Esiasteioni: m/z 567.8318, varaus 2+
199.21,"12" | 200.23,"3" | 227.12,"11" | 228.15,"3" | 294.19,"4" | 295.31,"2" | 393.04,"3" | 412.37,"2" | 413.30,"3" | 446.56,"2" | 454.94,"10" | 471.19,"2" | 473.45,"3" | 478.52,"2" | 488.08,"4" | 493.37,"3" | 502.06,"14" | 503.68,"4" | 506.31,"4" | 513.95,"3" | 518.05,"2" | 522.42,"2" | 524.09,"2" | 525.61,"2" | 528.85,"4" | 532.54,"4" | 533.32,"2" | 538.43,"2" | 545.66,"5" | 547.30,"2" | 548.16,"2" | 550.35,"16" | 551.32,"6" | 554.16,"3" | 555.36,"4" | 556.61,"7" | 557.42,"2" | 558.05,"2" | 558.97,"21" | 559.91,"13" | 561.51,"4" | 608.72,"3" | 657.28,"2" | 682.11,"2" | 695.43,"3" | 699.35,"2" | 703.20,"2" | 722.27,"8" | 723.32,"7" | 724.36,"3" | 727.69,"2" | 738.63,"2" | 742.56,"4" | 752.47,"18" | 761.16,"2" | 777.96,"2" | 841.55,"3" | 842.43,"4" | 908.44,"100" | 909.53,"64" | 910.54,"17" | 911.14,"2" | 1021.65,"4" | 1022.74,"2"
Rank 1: ILWDTLVFK - 99%
PTMs: none | Formula: C57H87N11O13 | Monoisotopic mass: 1133.6485 Da | Precursor error: +0.5 ppm | Matched intensity: 52% | Taxon: Ceratopteris richardii | Order not shown by the fragments: D4-T5, L6-V7, F8-K9
Matched peaks: 199.21 a2, 227.12 b2, 294.19 y2, 413.30 b3, 454.94 y7++, 506.31 y4, 558.97 p-H2O++, 841.55 b7, 908.44 y7, 909.53 y7 isotope, 1021.65 y8, 1022.74 y8 isotope

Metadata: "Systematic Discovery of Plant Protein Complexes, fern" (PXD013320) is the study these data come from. The sample was taken from Ceratopteris richardii. Experimental condition: run type: fraction series; material: frond extract; extract: native extract, size exclusion chromatography. The protein sample was treated with trypsin for digestion. The mass spectrometer was Orbitrap Fusion. Fragments were measured at unit resolution, so match them within 0.5 m/z.